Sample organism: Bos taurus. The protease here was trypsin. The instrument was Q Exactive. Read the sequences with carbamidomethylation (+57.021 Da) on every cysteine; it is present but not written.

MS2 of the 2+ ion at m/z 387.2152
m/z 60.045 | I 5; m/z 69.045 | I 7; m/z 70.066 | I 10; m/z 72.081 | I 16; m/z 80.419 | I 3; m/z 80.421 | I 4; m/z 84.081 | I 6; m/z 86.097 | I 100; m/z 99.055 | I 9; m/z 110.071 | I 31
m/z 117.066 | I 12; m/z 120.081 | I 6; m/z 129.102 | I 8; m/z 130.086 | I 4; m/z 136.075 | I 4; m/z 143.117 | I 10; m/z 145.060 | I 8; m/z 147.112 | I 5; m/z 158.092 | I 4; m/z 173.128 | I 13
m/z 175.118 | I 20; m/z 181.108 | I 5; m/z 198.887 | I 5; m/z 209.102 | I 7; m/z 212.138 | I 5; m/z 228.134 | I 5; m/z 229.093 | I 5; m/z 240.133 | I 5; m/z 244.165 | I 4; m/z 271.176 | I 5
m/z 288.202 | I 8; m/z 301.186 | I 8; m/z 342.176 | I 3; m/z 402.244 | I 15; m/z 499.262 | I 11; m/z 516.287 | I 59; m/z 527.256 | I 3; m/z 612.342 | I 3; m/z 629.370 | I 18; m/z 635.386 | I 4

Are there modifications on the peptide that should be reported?
No, none.

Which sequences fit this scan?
{"GSLNNLR": "high"}

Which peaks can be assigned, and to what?
175.118 (y1 +R), 288.202 (y2 +L), 402.244 (y3 +N), 516.287 (y4 +N), 629.370 (y5 +L), 145.060 (b2 +GS), 158.092 (y1-17), 271.176 (y2-17), 499.262 (y4-17), 612.342 (y5-17), 240.133 (b3-18), 117.066 (a2), 228.134 (internal-LN), 229.093 (internal-NN), 342.176 (internal-LNN), 60.045 (imm(S)), 86.097 (imm(L/I))

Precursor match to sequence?
From the calculated m/z, 387.2169, an error of -4.3 ppm follows.

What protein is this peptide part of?
MHC class 1 (HD1, Q30289), residues 100 to 106 (not unique: other genes encoding it, 15).